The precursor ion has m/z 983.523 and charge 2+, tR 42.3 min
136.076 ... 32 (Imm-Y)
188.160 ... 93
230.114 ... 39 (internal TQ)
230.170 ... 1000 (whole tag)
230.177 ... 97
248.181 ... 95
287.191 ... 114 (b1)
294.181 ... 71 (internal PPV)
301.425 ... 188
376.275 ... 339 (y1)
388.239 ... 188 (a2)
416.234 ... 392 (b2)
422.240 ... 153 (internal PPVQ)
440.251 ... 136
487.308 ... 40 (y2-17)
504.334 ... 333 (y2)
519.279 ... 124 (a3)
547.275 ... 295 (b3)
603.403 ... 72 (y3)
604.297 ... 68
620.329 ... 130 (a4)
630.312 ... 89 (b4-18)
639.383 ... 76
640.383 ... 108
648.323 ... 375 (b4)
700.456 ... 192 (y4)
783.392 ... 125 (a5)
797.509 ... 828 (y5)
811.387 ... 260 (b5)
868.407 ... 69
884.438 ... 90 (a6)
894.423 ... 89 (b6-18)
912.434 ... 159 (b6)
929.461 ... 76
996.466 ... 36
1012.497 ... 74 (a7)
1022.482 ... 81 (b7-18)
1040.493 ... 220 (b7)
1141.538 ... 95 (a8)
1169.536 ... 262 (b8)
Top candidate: [+229.1629]-GEMTYTQEPPVQK[+229.1629]
ID confidence: near certain, 99%
Molecular formula: C81[13C]8H142N18[15N]2O27S
Theoretical neutral mass: 1965.0283 Da
Share of listed intensity explained: 86%
Bonds covered: 12 of 12
Measured neutral mass: 1965.031 Da
Order not fixed by the main ion series: none

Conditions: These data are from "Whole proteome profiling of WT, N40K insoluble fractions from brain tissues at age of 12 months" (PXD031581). Sampled organism(s): Mus musculus. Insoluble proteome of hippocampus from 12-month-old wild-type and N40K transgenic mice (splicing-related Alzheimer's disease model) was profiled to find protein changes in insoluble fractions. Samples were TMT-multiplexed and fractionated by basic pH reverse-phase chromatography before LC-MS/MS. Experimental condition: run type: fraction series; material: hippocampus; time: 12 months of age; extract: RIPA-insoluble fraction (8 M urea, 2% SDS); tmt mix: wild type and N40K transgenic; fraction: 34. The protease used was trypsin. Fragmentation was carried out by HCD, with Q Exactive HF as the instrument.